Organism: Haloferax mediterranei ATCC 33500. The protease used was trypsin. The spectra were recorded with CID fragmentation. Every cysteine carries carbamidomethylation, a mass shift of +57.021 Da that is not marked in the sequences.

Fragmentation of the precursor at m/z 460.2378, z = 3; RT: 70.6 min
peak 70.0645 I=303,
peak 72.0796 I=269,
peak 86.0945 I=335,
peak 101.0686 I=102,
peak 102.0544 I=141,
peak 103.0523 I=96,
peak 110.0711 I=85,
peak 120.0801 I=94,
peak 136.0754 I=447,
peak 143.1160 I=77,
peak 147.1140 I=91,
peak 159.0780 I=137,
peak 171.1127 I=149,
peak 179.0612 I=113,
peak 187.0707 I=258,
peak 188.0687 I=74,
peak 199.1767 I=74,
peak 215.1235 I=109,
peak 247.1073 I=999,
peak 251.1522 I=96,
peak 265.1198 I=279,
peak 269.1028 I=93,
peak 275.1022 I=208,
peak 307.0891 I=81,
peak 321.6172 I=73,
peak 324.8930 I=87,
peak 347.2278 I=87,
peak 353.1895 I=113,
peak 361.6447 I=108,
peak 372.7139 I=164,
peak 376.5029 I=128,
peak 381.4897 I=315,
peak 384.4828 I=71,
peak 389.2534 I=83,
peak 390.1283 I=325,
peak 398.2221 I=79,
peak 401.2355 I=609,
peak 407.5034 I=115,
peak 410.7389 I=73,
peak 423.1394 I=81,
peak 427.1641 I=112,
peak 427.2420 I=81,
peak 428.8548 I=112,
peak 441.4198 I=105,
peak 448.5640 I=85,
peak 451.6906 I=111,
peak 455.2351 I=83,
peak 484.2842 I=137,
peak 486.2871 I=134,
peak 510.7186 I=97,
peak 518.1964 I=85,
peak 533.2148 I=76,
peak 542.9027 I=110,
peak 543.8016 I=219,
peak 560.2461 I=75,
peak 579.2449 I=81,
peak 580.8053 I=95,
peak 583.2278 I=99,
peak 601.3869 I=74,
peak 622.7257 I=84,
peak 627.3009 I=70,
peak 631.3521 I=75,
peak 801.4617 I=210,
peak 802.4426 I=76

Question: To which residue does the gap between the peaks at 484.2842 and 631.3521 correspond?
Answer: For a gap of 147.0679, the match is phenylalanine (F), with residue mass 147.0684.

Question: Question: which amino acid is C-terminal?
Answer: The residue is lysine (K).

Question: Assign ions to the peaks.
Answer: imm V = 72.08, imm L/I = 86.09, a1 = 102.05, imm H = 110.07, imm F = 120.08, imm Y = 136.08, y1 = 147.11, a2 = 265.12, b2-H2O = 275.10, y3 = 347.23, b3-H2O = 390.13, y7++ = 401.24, y4 = 484.28, y9++ = 486.29, y10++ = 543.80, y5 = 631.35, y7 = 801.46

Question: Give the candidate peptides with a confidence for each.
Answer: EYDAVGLFHLSK, 99%